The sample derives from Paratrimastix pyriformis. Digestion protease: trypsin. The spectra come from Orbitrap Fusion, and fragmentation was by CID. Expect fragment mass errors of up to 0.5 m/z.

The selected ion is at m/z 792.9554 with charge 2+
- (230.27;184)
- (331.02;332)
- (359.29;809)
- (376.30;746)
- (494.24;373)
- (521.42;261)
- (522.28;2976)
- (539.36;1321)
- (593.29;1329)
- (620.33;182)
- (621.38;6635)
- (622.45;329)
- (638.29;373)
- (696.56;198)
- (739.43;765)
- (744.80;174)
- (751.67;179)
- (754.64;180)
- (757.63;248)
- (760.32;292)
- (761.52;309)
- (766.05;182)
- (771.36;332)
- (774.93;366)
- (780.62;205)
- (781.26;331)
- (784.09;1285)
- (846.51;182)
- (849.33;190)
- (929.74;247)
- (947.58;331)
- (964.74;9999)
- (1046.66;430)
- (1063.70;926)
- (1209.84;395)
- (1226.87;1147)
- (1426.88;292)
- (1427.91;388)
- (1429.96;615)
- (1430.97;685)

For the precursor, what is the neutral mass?
Applying (m/z − 1.00728) × 2 yields 1583.896 Da.

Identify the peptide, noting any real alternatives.
- [TMT6plex]-EYVPQTVYK[TMT6plex]	0.99

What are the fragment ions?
{"359.29": "b1", "376.30": "y1", "494.24": "a2", "521.42": "y2-H2O", "522.28": "b2", "539.36": "y2", "593.29": "a3", "621.38": "b3", "622.45": "b3 isotope", "739.43": "y4", "784.09": "precursor-H2O++", "846.51": "b5", "964.74": "y6", "1063.70": "y7", "1226.87": "y8"}